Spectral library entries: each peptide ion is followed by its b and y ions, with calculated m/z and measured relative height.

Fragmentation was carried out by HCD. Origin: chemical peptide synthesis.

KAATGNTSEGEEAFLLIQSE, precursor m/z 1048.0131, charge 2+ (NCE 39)
148.060=100 [y1]
200.139=13 [b2]
235.092=52 [y2]
271.176=29 [b3]
363.151=35 [y3]
372.224=21 [b4]
429.246=12 [b5]
459.220=21 [b10++]
476.235=6 [y4]
523.741=50 [b11++]
543.289=29 [b6]
588.262=100 [b12++]
623.781=46 [b13++]
644.336=33 [b7]
697.315=13 [b14++]
731.368=33 [b8]
860.411=73 [b9]
917.432=37 [b10]
1046.475=67 [b11]
1175.517=38 [b12]
1246.555=96 [b13]
1393.623=25 [b14]

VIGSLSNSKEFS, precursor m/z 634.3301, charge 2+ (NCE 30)
106.050=20 [y1]
213.160=73 [b2]
253.118=17 [y2]
270.181=17 [b3]
357.213=17 [b4]
470.297=3 [b5]
508.275=5 [b10++]
510.256=16 [y4]
581.809=6 [b11++]
584.796=7 [y11++]
597.288=14 [y5]
711.331=13 [y6]
758.404=5 [b8]
798.363=45 [y7]
911.447=20 [y8]
998.479=16 [y9]
1015.542=21 [b10]
1055.500=100 [y10]
1168.584=8 [y11]

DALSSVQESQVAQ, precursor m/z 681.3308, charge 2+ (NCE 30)
147.076=100 [y1]
187.071=17 [b2]
218.114=62 [y2]
300.155=21 [b3]
317.182=6 [y3]
387.187=9 [b4]
445.241=2 [y4]
474.219=2 [b5]
532.273=6 [y5]
573.288=9 [b6]
661.315=2 [y6]
701.346=5 [b7]
789.374=5 [y7]
830.389=10 [b8]
888.442=2 [y8]
917.421=5 [b9]
1045.480=6 [b10]
1144.548=6 [b11]
1215.585=3 [b12]

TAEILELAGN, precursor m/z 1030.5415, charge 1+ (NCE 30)
133.061=5 [y1]
173.092=16 [b2]
190.082=9 [y2]
261.119=10 [y3]
302.135=85 [b3]
374.203=6 [y4]
415.219=100 [b4]
503.246=13 [y5]
528.303=44 [b5]
616.330=7 [y6]
657.345=72 [b6]
770.429=19 [b7]
841.467=13 [b8]

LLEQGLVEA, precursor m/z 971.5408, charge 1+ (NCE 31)
219.098=8 [y2]
227.175=48 [b2]
356.218=43 [b3]
484.277=16 [b4]
541.298=100 [b5]
616.330=13 [y6]
654.382=56 [b6]
753.451=22 [b7]
882.493=8 [b8]

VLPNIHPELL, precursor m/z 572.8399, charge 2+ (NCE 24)
132.102=1 [y1]
213.160=27 [b2]
245.186=2 [y2]
466.764=100 [y8++]
471.281=7 [y4]
523.306=5 [y9++]
608.340=1 [y5]
674.398=1 [b6]
835.467=2 [y7]
900.494=1 [b8]
932.520=83 [y8]

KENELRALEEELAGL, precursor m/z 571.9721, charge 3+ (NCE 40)
132.102=87 [y1]
189.123=100 [y2]
258.145=4 [b2]
260.160=10 [y3]
372.188=4 [b3]
385.711=2 [b6++]
421.230=3 [b7++]
477.772=8 [b8++]
501.230=3 [b4]
542.293=23 [b9++]
606.815=44 [b10++]
614.314=1 [b5]
671.336=79 [b11++]
727.878=12 [b12++]
728.886=2 [y13++]
763.396=2 [b13++]
770.416=4 [b6]
841.453=11 [b7]
954.537=6 [b8]
1083.579=8 [b9]
1212.622=8 [b10]
1341.664=12 [b11]

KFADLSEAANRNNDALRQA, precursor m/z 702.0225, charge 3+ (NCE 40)
218.114=8 [y2]
276.171=9 [b2]
347.208=9 [b3]
374.215=13 [y3]
396.200=4 [b7++]
462.235=6 [b4]
487.299=25 [y4]
529.279=4 [y9++]
558.336=100 [y5]
586.300=6 [y10++]
621.819=9 [y11++]
657.337=30 [y12++]
673.363=9 [y6]
721.858=9 [y13++]
765.374=26 [y14++]
787.406=9 [y7]
821.916=64 [y15++]
862.430=2 [b8]
865.926=4 [b16++]
879.430=28 [y16++]
901.449=19 [y8]
914.948=42 [y17++]
988.483=32 [y18++]

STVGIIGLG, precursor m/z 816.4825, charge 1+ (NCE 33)
189.087=5 [b2]
189.123=11 [y2]
246.145=6 [y3]
288.155=7 [b3]
345.177=100 [b4]
359.229=11 [y4]
458.261=51 [b5]
571.345=7 [b6]
628.366=12 [b7]

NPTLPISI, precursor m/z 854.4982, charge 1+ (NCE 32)
212.103=100 [b2]
219.134=17 [y2]
313.151=54 [b3]
332.218=6 [y3]
426.235=20 [b4]
429.271=89 [y4]
523.287=6 [b5]
542.355=14 [y5]

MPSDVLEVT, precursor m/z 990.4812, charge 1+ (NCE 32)
120.066=3 [y1]
219.134=6 [y2]
229.101=9 [b2]
316.133=12 [b3]
431.159=100 [b4]
530.228=75 [b5]
643.312=31 [b6]
772.355=45 [b7]
871.423=7 [b8]